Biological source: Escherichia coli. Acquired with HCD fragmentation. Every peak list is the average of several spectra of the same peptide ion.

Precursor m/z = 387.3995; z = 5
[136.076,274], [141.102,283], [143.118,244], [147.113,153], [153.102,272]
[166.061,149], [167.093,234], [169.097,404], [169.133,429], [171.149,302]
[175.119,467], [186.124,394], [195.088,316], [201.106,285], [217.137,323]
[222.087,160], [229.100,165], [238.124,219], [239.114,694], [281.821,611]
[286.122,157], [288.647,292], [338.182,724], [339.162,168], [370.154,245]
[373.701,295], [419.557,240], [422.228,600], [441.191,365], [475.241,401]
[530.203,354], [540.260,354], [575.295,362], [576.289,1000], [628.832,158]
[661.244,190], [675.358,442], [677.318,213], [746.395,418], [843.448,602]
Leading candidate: THMAVHPMGKPAVTHYR
Match confidence: 99%
Could also be: none
PTMs: none
Monoisotopic mass: 1931.9611 Da
Intensity explained: 75%
Protein: Ribosomal large subunit pseudouridine synthase D (rluD, P33643)
Peak annotations:
y4	576.289
y2	338.182
b2	239.114
y7(3+)	281.821
y7	843.448
y7(2+)	422.228
y1	175.119
y5	675.358
y6	746.395
internal PA	169.097
y3	475.241
internal GK	186.124
b4	441.191
b5	540.260
y6(2+)	373.701
y4(2+)	288.647
internal PM-CO	201.106
internal PA-CO	141.102
Y immonium	136.076
b3	370.154
y11(3+)	419.557
y3(2+)	238.124
b6	677.318
b6(2+)	339.162
internal PM	229.100
y11(2+)	628.832
internal PMG	286.122